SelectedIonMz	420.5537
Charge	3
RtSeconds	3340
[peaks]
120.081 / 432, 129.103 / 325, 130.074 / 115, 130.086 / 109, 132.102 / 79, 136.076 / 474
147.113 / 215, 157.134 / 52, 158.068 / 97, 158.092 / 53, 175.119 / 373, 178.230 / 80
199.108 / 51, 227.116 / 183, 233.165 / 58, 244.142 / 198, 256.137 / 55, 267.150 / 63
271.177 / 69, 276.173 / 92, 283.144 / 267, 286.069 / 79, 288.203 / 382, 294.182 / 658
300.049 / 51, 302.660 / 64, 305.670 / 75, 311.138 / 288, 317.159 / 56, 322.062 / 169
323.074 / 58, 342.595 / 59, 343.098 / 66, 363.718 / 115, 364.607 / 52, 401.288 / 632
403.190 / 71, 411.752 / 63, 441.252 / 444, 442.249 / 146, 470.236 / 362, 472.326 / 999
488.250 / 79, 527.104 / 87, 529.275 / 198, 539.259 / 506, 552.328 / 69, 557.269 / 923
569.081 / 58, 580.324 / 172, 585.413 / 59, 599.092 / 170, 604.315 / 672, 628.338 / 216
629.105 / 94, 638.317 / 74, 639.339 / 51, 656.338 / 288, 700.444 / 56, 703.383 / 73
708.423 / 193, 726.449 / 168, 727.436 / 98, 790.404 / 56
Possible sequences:
1. SRPESVYFFK (prob. 0.99)
PTMs: none
Chemical formula: C60H86N14O16
Mass error: +3.7 ppm
Intensity explained: 53%
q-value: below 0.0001
Order not shown by the fragments: S1-R2, P3-E4
Explained peaks:
mz,ion
557.269,b5
604.315,y4
294.182,y2
539.259,b5-H2O
136.076,imm. Y
441.252,y3
120.081,imm. F
470.236,b4
129.103,y1-H2O
311.138,int YF
656.338,b6
283.144,int YF-CO
147.113,y1
529.275,a5
244.142,b2
227.116,b2-NH3
130.086,y1-NH3
276.173,y2-H2O
703.383,y5
302.660,y4++

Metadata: The proteins underwent trypsin digestion. Instrument: Orbitrap Fusion Lumos, HCD.